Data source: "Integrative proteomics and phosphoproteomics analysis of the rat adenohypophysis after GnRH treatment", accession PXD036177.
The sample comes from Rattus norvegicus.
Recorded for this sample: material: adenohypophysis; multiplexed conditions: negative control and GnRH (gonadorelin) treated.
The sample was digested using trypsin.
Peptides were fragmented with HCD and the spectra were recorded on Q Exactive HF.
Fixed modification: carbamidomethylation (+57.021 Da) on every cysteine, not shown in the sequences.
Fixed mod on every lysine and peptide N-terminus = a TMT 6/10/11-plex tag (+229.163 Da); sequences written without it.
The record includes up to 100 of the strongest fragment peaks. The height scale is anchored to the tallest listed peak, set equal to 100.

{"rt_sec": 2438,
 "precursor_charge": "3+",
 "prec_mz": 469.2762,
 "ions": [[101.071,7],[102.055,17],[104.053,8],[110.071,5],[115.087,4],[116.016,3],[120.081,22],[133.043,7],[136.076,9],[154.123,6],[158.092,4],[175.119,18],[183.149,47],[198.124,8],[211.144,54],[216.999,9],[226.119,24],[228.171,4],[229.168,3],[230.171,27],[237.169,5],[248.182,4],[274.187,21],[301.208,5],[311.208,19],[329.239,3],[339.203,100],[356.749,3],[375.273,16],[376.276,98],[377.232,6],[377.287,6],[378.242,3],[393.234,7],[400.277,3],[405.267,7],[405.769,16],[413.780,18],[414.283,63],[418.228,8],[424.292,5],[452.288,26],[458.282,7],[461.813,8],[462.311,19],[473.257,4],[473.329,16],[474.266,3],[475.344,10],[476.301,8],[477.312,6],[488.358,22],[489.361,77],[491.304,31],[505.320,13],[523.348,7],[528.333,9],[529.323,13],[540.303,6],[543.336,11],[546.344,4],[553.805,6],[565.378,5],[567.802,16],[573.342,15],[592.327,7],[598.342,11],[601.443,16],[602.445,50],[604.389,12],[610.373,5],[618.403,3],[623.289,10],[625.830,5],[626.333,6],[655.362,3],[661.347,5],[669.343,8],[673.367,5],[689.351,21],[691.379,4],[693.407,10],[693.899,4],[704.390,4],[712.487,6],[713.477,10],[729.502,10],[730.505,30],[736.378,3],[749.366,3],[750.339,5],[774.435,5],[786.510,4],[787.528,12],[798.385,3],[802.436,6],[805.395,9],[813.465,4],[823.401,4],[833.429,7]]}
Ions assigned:
| m/z | ion |
|---|---|
| 376.28 | y1 +K |
| 491.30 | y2 +D |
| 604.39 | y3 +L |
| 329.24 | b1 +V |
| 458.28 | b2 +E |
| 529.32 | b3 +A |
| 689.35 | b4 +C |
| 802.44 | b5 +L |
| 774.44 | a5 |
| 102.06 | imm(E) |
| 133.04 | imm(C(cam)) |
| 230.17 | whole tag |
Hits: {"VEACLLDK": "fairly high"}
Modified residues: only the fixed ones; Chemical formula: C56[13C]8H110N12[15N]2O18S; Theoretical neutral mass: 1404.8052 Da; Explained intensity: 18%; Bond coverage: 7 of 7; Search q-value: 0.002; From protein: Gamma-interferon-inducible lysosomal thiol reductase (Ifi30, Q499T2); Location: 126-133; Protein's organism: Rattus norvegicus; Observed mass: 1404.807 Da; Residues the ladder does not order: none